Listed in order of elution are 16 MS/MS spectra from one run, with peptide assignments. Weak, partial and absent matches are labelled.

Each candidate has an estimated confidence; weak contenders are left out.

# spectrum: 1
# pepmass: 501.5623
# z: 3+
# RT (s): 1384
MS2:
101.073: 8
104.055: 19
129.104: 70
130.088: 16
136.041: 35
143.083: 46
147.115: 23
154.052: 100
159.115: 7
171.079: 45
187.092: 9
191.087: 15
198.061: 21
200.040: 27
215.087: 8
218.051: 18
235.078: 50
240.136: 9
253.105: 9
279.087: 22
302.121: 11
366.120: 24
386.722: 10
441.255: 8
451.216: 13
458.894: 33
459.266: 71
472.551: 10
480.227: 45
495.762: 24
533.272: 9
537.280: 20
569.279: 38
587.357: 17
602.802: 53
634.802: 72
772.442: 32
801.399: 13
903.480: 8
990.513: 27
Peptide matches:
* SM(ox)MM(ox)SMGQKPSQK: very high, 98%
Matched peaks: 147.115 is y1 | 459.266 is y4 | 587.357 is y5 | 772.442 is y7 | 386.722 is y7^2 | 903.480 is y8 | 990.513 is y9 | 495.762 is y9^2 | 569.279 is y10^2 | 634.802 is y11^2 | 472.551 is y12^3 | 235.078 is b2 | 366.120 is b3 | 129.104 is y1-H2O | 130.088 is y1-NH3 | 441.255 is y4-H2O | 537.280 is y10-CH4SO^2 | 602.802 is y11-CH4SO^2 | 171.079 is b2-CH4SO | 302.121 is b3-CH4SO | 480.227 is precursor-CH4SO^3 | 101.073 is Q immonium | 104.055 is M immonium

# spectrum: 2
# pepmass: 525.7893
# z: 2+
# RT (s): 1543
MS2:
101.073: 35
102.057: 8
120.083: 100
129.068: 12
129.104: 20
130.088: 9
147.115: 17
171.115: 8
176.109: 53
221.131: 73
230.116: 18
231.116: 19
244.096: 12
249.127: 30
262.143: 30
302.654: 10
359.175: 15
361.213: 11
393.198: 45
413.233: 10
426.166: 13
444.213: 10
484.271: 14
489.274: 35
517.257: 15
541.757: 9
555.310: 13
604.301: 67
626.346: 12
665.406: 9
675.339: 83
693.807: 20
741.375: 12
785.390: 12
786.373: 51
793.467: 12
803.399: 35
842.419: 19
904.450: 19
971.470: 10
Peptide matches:
* AGEGATAAFKK: high, 90%
Matched peaks: 147.115 is y1 | 665.406 is y6 | 793.467 is y8 | 129.068 is b2 | 129.104 is y1-H2O | 130.088 is y1-NH3 | 101.073 is a2 | 230.116 is a3 | 244.096 is internal GEG | 102.057 is E immonium | 120.083 is F immonium
Looks chimeric with: FTQADGAVDK/2 at m/z 526.26, with 249.127 is b2 | 262.143 is y2 | 361.213 is y3 | 489.274 is y5 | 604.301 is y6 | 675.339 is y7 | 803.399 is y8 | 904.450 is y9

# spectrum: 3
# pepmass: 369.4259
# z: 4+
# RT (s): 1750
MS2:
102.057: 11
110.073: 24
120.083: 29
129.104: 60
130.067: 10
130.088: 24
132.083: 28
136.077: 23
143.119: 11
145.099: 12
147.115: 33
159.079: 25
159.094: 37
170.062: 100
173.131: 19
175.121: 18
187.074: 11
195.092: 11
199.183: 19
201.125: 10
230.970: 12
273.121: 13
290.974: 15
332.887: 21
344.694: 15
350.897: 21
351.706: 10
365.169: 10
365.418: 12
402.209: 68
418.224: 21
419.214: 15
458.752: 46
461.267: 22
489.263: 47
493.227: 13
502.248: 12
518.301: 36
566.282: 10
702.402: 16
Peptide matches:
* WDAVEKDDHTMK: low, 60%
Matched peaks: 147.115 is y1 | 130.088 is y1-NH3 | 493.227 is y8-H2O^2 | 365.169 is precursor-NH3^4 | 102.057 is E immonium | 110.073 is H immonium | 159.094 is W immonium | 365.418 is precursor-NH3^4 isotope

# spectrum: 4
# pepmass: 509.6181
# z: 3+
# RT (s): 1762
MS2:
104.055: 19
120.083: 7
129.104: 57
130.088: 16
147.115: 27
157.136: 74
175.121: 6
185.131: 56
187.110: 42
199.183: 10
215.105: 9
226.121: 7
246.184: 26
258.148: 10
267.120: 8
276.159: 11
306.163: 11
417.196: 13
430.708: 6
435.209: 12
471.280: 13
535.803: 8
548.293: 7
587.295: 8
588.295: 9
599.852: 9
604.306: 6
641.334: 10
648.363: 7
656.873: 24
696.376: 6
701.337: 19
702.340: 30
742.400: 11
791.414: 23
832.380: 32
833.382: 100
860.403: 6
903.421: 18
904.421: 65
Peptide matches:
* DVNKEPLRAEEVK: very high, 99%
Matched peaks: 147.115 is y1 | 246.184 is y2 | 471.280 is y8^2 | 535.803 is y9^2 | 599.852 is y10^2 | 656.873 is y11^2 | 215.105 is b2 | 641.334 is b11^2 | 129.104 is y1-H2O | 130.088 is y1-NH3 | 648.363 is y11-NH3^2 | 187.110 is a2 | 696.376 is internal PLRAEE

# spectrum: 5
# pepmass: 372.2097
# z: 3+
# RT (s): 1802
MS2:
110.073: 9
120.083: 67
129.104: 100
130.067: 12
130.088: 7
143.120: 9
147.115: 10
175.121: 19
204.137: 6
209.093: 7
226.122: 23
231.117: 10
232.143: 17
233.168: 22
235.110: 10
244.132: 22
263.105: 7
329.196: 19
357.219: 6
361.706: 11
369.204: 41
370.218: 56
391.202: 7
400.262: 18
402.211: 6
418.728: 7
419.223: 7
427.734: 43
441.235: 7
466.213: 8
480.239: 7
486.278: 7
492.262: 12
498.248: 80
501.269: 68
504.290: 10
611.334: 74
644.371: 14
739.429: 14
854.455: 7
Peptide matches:
* IFDKIEHGR: very high, 99%
Matched peaks: 175.121 is y1 | 232.143 is y2 | 369.204 is y3 | 498.248 is y4 | 611.334 is y5 | 739.429 is y6 | 370.218 is y6^2 | 854.455 is y7 | 427.734 is y7^2 | 501.269 is y8^2 | 504.290 is b4 | 480.239 is y4-H2O | 361.706 is y6-NH3^2 | 418.728 is y7-H2O^2 | 419.223 is y7-NH3^2 | 492.262 is y8-H2O^2 | 486.278 is b4-H2O | 244.132 is b4-NH3^2 | 233.168 is a2 | 235.110 is internal FD-CO | 263.105 is internal FD | 357.219 is internal DKI | 391.202 is internal FDK | 110.073 is H immonium | 120.083 is F immonium

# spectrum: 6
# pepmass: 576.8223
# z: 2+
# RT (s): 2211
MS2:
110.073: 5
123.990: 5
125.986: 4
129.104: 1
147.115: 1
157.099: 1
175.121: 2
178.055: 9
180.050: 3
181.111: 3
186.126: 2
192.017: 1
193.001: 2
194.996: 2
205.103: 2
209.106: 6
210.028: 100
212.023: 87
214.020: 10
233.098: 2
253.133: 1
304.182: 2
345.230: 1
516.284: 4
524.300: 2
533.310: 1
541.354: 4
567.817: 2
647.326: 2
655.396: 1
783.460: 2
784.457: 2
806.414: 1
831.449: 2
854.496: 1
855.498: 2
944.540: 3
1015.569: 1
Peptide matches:
* HALAIMPTGGGK: high, 90%
Matched peaks: 147.115 is y1 | 516.284 is y6 | 647.326 is y7 | 831.449 is y9 | 944.540 is y10 | 1015.569 is y11 | 209.106 is b2 | 129.104 is y1-H2O | 186.126 is y2-H2O | 304.182 is b3-H2O | 181.111 is a2 | 567.817 is precursor-H2O^2 | 110.073 is H immonium

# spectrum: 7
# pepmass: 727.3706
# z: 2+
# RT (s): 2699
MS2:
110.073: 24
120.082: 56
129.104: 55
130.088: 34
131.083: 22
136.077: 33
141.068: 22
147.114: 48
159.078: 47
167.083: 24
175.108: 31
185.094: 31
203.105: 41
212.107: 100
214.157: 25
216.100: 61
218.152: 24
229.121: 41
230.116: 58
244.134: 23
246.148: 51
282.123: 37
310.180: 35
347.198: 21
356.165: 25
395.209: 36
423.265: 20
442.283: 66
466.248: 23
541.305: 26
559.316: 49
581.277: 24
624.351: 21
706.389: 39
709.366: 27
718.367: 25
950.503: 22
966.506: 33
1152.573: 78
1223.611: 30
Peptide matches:
* QLMMAEQQALYK: high, 90%
Matched peaks: 147.114 is y1 | 310.180 is y2 | 423.265 is y3 | 950.503 is y8 | 129.104 is y1-H2O | 130.088 is y1-NH3 | 356.165 is b3-NH3 | 214.157 is a2 | 718.367 is precursor-H2O^2 | 136.077 is Y immonium

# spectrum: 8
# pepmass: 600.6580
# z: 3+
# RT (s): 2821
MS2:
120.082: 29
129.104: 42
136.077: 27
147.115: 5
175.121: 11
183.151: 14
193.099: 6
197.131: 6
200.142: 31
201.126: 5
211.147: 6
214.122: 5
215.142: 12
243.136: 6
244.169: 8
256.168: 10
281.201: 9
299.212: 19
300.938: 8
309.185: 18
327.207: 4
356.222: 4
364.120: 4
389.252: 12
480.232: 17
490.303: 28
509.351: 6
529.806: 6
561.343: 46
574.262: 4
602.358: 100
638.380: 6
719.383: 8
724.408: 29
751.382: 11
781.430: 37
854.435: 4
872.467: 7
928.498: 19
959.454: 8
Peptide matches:
* AKVPLSEM(ox)FGYATTLR: very high, 99%
Matched peaks: 175.121 is y1 | 389.252 is y3 | 490.303 is y4 | 561.343 is y5 | 724.408 is y6 | 781.430 is y7 | 928.498 is y8 | 751.382 is y13^2 | 200.142 is b2 | 299.212 is b3 | 509.351 is b5 | 872.467 is b8 | 719.383 is y13-CH4SO^2 | 281.201 is b3-H2O | 183.151 is internal PL-CO | 197.131 is internal VP | 201.126 is internal LS | 211.147 is internal PL | 215.142 is internal TL | 364.120 is internal SEM(ox) | 574.262 is internal PLSEM(ox) | 120.082 is F immonium | 136.077 is Y immonium

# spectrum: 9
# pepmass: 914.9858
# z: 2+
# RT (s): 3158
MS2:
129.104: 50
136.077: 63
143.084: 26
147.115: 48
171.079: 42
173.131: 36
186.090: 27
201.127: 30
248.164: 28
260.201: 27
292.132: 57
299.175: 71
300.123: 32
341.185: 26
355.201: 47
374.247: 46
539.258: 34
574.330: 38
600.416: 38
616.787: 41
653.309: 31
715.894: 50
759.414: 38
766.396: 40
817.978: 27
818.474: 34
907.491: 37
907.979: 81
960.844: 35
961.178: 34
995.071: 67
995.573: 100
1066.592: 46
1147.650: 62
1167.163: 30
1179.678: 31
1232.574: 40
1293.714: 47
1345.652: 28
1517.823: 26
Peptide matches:
* NALLQEM(ox)AQALLNQQK: low, 60%
Matched peaks: 147.115 is y1 | 186.090 is b2 | 299.175 is b3 | 129.104 is y1-H2O

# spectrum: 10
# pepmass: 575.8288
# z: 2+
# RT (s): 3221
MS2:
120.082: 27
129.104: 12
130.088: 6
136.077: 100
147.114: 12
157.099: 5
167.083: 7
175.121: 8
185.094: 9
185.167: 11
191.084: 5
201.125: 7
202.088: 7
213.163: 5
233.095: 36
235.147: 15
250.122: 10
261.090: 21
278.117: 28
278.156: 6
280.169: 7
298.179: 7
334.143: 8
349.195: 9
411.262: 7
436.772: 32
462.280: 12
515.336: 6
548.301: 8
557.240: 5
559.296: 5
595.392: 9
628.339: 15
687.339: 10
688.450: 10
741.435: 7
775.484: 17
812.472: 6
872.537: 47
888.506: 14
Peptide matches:
* YNPSILLAMK picked at isotope +1: high, 90%
Matched peaks: 147.114 is y1 | 278.156 is y2 | 349.195 is y3 | 462.280 is y4 | 688.450 is y6 | 775.484 is y7 | 872.537 is y8 | 436.772 is y8^2 | 278.117 is b2 | 129.104 is y1-H2O | 130.088 is y1-NH3 | 261.090 is b2-NH3 | 250.122 is a2 | 157.099 is internal PS-CO | 167.083 is internal PS-H2O | 185.094 is internal PS | 201.125 is internal SI | 280.169 is internal PSI-H2O | 298.179 is internal PSI | 411.262 is internal PSIL | 595.392 is internal PSILLA | 136.077 is Y immonium

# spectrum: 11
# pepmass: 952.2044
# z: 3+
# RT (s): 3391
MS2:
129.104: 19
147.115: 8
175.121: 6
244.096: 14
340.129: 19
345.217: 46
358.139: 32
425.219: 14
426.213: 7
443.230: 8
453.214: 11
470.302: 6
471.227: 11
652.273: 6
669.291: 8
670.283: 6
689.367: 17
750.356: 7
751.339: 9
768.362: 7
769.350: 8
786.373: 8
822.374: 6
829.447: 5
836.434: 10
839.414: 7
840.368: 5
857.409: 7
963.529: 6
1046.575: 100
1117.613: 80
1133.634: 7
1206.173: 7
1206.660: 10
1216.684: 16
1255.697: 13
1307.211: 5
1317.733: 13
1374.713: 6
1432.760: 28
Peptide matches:
* KILDELQQYDETILDRPQIVVPTK: low, 60%
Matched peaks: 147.115 is y1 | 345.217 is y3 | 1307.211 is y22^2 | 470.302 is b4 | 1206.173 is b20^2 | 1255.697 is b21^2 | 129.104 is y1-H2O
Looks chimeric with: ENNIDTVAPLFGGEASLR/2 at m/z 951.99, with 175.121 is y1 | 244.096 is b2 | 358.139 is b3 | 471.227 is b4 | 689.367 is y7 | 786.373 is b7 | 836.434 is y8 | 857.409 is b8 | 1046.575 is y10 | 1117.613 is y11 | 1216.684 is y12 | 1317.733 is y13 | 1432.760 is y14

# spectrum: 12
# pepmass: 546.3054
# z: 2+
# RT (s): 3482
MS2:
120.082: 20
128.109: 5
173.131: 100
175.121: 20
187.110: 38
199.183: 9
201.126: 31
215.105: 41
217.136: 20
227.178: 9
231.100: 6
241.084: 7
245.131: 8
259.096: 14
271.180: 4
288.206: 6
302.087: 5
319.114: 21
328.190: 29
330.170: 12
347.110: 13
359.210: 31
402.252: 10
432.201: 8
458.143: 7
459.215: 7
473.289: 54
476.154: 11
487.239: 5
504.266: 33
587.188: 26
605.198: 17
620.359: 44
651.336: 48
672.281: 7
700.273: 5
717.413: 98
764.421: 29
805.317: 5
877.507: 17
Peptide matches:
* DVLLFPTMR: very high, 99%
Matched peaks: 175.121 is y1 | 504.266 is y4 | 651.336 is y5 | 764.421 is y6 | 877.507 is y7 | 215.105 is b2 | 328.190 is b3 | 487.239 is y4-NH3 | 187.110 is a2 | 120.082 is F immonium

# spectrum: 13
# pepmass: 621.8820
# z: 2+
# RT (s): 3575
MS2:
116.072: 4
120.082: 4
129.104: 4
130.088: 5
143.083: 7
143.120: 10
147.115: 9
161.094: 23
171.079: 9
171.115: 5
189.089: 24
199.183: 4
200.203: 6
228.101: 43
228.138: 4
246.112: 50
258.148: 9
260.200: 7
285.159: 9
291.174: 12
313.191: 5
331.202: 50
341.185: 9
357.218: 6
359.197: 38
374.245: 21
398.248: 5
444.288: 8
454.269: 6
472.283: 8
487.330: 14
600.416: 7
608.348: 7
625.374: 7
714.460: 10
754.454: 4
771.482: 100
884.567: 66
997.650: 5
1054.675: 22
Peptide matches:
* TSGLIGNLLNIK: very high, 99%
Matched peaks: 147.115 is y1 | 260.200 is y2 | 374.245 is y3 | 487.330 is y4 | 600.416 is y5 | 714.460 is y6 | 771.482 is y7 | 884.567 is y8 | 997.650 is y9 | 1054.675 is y10 | 189.089 is b2 | 246.112 is b3 | 359.197 is b4 | 472.283 is b5 | 129.104 is y1-H2O | 130.088 is y1-NH3 | 357.218 is y3-NH3 | 754.454 is y7-NH3 | 171.079 is b2-H2O | 228.101 is b3-H2O | 341.185 is b4-H2O | 454.269 is b5-H2O | 161.094 is a2 | 331.202 is a4 | 444.288 is a5 | 143.120 is internal GL-CO | 171.115 is internal GL | 228.138 is internal NL | 258.148 is internal SGL | 285.159 is internal IGN

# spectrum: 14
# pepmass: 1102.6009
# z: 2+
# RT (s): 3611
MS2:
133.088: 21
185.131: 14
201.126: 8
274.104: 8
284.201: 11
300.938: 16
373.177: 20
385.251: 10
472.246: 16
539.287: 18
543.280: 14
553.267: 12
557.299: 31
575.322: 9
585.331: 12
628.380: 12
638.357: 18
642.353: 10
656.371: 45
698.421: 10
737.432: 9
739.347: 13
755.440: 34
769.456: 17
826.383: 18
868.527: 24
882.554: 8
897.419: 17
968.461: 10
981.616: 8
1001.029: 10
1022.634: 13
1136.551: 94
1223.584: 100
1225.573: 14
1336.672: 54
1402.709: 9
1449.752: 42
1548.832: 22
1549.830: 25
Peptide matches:
* LAVTGDVVLLSPAAASWDQYK: very high, 99%
Matched peaks: 553.267 is y4 | 739.347 is y5 | 826.383 is y6 | 897.419 is y7 | 968.461 is y8 | 1136.551 is y10 | 1223.584 is y11 | 1336.672 is y12 | 1449.752 is y13 | 1548.832 is y14 | 185.131 is b2 | 284.201 is b3 | 385.251 is b4 | 557.299 is b6 | 656.371 is b7 | 755.440 is b8 | 868.527 is b9 | 981.616 is b10 | 539.287 is b6-H2O | 638.357 is b7-H2O | 737.432 is b8-H2O | 201.126 is internal VT | 373.177 is internal VTGD | 1549.830 is y14 isotope

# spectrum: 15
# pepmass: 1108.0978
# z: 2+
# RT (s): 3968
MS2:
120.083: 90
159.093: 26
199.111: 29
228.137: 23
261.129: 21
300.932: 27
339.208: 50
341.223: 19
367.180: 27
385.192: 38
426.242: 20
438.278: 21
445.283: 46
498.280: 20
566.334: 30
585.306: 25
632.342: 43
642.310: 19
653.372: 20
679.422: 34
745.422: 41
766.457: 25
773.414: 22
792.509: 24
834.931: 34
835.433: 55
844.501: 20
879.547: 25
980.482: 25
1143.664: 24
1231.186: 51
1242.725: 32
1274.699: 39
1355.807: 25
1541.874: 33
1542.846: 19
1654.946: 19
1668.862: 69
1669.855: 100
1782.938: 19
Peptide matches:
* IM(ox)NGELGEIVDALVIANQTAK: high, 90%
Matched peaks: 632.342 is y6 | 745.422 is y7 | 844.501 is y8 | 1143.664 is y11 | 1242.725 is y12 | 1355.807 is y13 | 1541.874 is y15 | 1654.946 is y16 | 261.129 is b2

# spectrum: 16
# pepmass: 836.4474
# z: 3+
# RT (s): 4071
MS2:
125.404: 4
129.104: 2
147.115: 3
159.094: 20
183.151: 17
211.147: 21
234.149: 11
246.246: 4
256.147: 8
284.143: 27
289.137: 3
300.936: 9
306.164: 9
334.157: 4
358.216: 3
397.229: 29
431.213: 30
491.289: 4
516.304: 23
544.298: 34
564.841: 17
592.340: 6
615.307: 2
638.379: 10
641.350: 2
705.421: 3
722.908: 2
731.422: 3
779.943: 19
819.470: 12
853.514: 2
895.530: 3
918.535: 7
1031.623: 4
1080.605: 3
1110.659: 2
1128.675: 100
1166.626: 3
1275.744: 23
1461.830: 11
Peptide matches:
* ASDIEVVAINDLTSPDM(ox)LAYLLK: low, 60%
Matched peaks: 147.115 is y1 | 1166.626 is y10 | 615.307 is b6 | 129.104 is y1-H2O | 918.535 is y8-CH4SO

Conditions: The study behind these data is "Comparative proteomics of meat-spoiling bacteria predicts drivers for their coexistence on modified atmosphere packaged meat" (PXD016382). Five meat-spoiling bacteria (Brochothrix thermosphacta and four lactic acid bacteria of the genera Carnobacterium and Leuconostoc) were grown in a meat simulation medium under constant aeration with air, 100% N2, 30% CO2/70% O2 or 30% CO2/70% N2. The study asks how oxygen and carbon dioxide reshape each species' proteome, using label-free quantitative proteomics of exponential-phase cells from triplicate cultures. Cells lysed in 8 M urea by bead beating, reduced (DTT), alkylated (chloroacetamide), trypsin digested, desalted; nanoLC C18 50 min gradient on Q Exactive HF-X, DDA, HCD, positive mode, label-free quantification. Conditions of this sample: material: bacterial cells; medium: meat simulation medium; time: exponential growth phase. The peptides come from proteins digested with trypsin. Acquisition details: instrument Q Exactive HF-X, fragmentation HCD.